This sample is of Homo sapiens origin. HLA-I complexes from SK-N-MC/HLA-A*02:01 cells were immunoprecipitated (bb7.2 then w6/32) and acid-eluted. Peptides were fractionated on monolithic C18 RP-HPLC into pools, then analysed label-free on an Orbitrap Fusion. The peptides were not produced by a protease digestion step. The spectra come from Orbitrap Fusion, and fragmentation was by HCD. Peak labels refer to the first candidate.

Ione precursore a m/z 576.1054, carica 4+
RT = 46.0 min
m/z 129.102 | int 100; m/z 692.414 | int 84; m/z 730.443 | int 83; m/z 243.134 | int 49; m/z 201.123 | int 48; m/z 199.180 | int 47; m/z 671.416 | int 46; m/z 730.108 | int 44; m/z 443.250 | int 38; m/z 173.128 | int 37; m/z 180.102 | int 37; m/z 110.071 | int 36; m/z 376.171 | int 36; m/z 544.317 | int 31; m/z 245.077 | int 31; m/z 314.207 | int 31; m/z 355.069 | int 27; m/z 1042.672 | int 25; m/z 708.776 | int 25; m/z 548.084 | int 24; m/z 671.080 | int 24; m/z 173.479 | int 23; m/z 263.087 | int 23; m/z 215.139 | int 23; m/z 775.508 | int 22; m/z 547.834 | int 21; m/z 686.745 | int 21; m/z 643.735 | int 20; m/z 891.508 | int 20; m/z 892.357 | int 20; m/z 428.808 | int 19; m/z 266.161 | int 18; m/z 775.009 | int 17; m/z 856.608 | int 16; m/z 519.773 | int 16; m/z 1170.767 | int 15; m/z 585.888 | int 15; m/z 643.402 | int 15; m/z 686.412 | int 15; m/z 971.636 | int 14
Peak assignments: 692.414 [y17³⁺], 730.443 [y18³⁺ isotope], 199.180 [a2], 730.108 [y18³⁺], 110.071 [imm. H], 1042.672 [y9], 548.084 [y18⁴⁺ isotope], 775.508 [y13²⁺ isotope], 547.834 [y18⁴⁺], 686.745 [b17³⁺ isotope], 643.735 [y16³⁺ isotope], 428.808 [y7²⁺], 775.009 [y13²⁺], 856.608 [y7], 1170.767 [y10], 585.888 [y10²⁺], 643.402 [y16³⁺], 686.412 [b17³⁺], 971.636 [y8]
Ranking:
- ILM(+15.99)EHIHKLKADKARKKLL (99%)
PTMs: oxidation on M3
Theoretical neutral mass: 2300.3879 Da
Precursor mass error: +2.0 ppm
Bond coverage: 9 of 18
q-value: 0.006
Species: Homo sapiens
Residues the ladder does not order: E4-I6, H7-L9, K13-K17